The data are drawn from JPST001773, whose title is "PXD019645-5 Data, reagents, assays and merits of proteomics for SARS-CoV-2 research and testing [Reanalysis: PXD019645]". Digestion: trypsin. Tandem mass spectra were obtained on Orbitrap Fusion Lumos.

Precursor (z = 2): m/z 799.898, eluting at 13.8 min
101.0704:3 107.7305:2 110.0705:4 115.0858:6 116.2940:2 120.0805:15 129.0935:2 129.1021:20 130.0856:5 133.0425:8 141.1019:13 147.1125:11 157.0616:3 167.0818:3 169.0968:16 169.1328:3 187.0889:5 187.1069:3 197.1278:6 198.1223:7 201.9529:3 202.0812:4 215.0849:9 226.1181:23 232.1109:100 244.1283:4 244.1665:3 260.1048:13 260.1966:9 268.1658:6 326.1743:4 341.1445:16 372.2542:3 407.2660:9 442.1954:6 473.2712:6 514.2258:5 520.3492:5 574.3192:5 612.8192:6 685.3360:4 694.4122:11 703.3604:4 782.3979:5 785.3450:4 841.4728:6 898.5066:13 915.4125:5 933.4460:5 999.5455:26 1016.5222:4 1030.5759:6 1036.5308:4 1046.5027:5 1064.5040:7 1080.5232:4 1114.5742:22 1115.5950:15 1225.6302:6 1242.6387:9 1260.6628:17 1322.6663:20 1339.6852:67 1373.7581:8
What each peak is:
| m/z | ion |
|---|---|
| 147.1125 | y1 +K |
| 260.1966 | y2 +L |
| 407.2660 | y3 +F |
| 520.3492 | y4 +L |
| 694.4122 | y6 +SS |
| 841.4728 | y7 +F |
| 898.5066 | y8 +G |
| 999.5455 | y9 +T |
| 1114.5742 | y10 +D |
| 1242.6387 | y11 +Q |
| 1339.6852 | y12 +P |
| 260.1048 | b2 +C(cam)V |
| 129.1021 | y1-H2O |
| 130.0856 | y1-NH3 |
| 612.8192 | y11-H2O^2+ |
| 1322.6663 | y12-NH3 |
| 133.0425 | a1 |
| 232.1109 | a2 |
| 169.1328 | internal VP-CO |
| 197.1278 | internal VP |
| 198.1223 | internal PQ-CO |
| 226.1181 | internal PQ |
| 341.1445 | internal PQD |
| 442.1954 | internal PQDT |
| 101.0704 | imm(Q) |
| 120.0805 | imm(F) |
Assignment: C(cam)VPQDTGFSSLFLK
Certainty: firm
Molecular formula: C72H111N17O22S
Theoretical neutral mass: 1597.7810 Da
Bond coverage: 11 of 13
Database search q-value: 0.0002
Precursor neutral mass: 1597.781 Da
Order taken from the database: C1-V2